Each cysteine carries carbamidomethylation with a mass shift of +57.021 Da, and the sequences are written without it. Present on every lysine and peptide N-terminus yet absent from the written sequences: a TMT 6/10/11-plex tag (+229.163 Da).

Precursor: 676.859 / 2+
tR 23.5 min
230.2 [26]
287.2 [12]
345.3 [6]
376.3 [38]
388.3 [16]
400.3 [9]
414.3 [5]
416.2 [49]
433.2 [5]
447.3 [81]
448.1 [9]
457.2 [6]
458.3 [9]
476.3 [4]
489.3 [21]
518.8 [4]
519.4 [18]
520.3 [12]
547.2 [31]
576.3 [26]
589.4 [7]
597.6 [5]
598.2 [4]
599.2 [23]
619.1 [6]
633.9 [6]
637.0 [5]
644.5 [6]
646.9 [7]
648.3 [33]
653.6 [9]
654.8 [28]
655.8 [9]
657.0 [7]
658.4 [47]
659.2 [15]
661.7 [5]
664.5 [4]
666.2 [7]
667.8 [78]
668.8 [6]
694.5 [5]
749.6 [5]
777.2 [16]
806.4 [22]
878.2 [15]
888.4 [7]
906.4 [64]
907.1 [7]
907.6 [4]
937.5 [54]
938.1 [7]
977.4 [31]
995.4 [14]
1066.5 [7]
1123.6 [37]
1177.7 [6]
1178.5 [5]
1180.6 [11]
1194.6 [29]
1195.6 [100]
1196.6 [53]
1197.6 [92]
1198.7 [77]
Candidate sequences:
  GEMETEAK, 98%
Modifications: only the fixed ones | Theoretical neutral mass: 1351.7059 Da | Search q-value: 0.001 | Species: Mus musculus | Order not shown by the fragments: E4-T5
What each peak is:
- b1, 287.2
- y1, 376.3
- a2, 388.3
- b2, 416.2
- y2, 447.3
- a3, 519.4
- b3, 547.2
- y3, 576.3
- precursor-18^2+, 667.8
- y5, 806.4
- b6-18, 888.4
- b6, 906.4
- y6, 937.5
- b7, 977.4
- y7, 1066.5

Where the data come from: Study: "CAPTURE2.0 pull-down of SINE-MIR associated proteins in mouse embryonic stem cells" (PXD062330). Sample: Mus musculus. The study asks which proteins associate with MIR (a SINE transposable element family) in mouse embryonic stem cells. Cell lines expressing biotinylated dCas9 with MIR-targeting sgRNAs were used for CAPTURE2.0 biotin pull-down, and the captured proteins were quantified by TMT-labelled mass spectrometry, with the conditions multiplexed in one run. CAPTURE2.0 biotin pull-down eluates digested on S-Trap micro columns, TMTsixplex labelled and pooled; nanoLC on ACQUITY BEH C18 column coupled to Orbitrap Eclipse Tribrid, LC-MS/MS. The sample: strain: embryonic stem cells; material: cells; extract: CAPTURE2.0 biotin pull-down (biotinylated dCas9 with MIR-targeting sgRNAs). Digestion was done with trypsin. The mass spectrometer used was Orbitrap Eclipse, with CID as the fragmentation method. Expect fragment mass errors of up to 0.5 m/z.